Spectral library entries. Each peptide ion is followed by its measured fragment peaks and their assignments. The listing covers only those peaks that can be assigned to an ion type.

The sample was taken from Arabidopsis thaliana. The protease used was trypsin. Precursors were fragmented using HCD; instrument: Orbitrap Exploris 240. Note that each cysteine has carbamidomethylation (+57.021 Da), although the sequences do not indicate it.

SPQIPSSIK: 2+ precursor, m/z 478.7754
697.354 | 13 (b7)
679.345 | 18 (b7-H2O)
531.316 | 12 (y5)
469.770 | 11 (precursor-H2O^2)
426.235 | 35 (b4)
398.242 | 18 (a4)
313.152 | 38 (b3)
260.197 | 22 (y2)
185.093 | 13 (b2)
167.082 | 8 (b2-H2O)
157.097 | 11 (a2)
147.113 | 100 (y1)
130.087 | 62 (y1-NH3)
129.103 | 98 (y1-H2O)
Match probability: 98%

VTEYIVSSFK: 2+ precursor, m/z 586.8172
1073.552 | 30 (y9)
972.506 | 52 (y8)
843.464 | 50 (y7)
680.398 | 39 (y6)
567.315 | 42 (y5)
468.247 | 41 (y4)
381.217 | 19 (y3)
312.155 | 17 (b3-H2O)
201.124 | 75 (b2)
183.113 | 58 (b2-H2O)
173.129 | 73 (a2)
147.113 | 44 (y1)
136.076 | 100 (Imm-Y)
130.087 | 22 (y1-NH3)
129.103 | 78 (y1-H2O)
120.081 | 72 (Imm-F)
Match probability: 99%

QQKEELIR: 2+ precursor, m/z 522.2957
787.469 | 34 (y6)
659.374 | 29 (y5)
641.363 | 6 (y5-H2O)
530.328 | 13 (y4)
513.292 | 100 (precursor-H2O^2)
497.241 | 6 (b4-NH3)
401.287 | 13 (y3)
394.239 | 11 (y6^2)
288.203 | 7 (y2)
240.099 | 9 (b2-NH3)
239.115 | 13 (b2-H2O)
175.119 | 30 (y1)
Match probability: 99%

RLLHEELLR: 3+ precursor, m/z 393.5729
778.422 | 2 (b6)
659.374 | 28 (y5)
641.365 | 5 (y5-H2O)
530.329 | 23 (y4)
520.335 | 13 (b4)
492.339 | 3 (a4)
446.261 | 2 (b7^2)
401.287 | 13 (y3)
398.720 | 6 (y6^2)
389.714 | 9 (b6^2)
387.901 | 8 (precursor-NH3^3)
387.569 | 7 (precursor-H2O^3)
383.277 | 42 (b3)
380.711 | 2 (b6-H2O^2)
366.255 | 2 (b3-NH3)
355.283 | 16 (a3)
325.194 | 9 (b5^2)
288.204 | 8 (y2)
271.176 | 4 (y2-NH3)
270.193 | 9 (b2)
260.672 | 26 (b4^2)
259.094 | 3 (int EE)
242.199 | 2 (a2)
175.119 | 27 (y1)
158.093 | 5 (y1-NH3)
157.110 | 2 (y1-H2O)
112.087 | 3 (Imm-R-NH3)
110.072 | 100 (Imm-H)
Match probability: 99%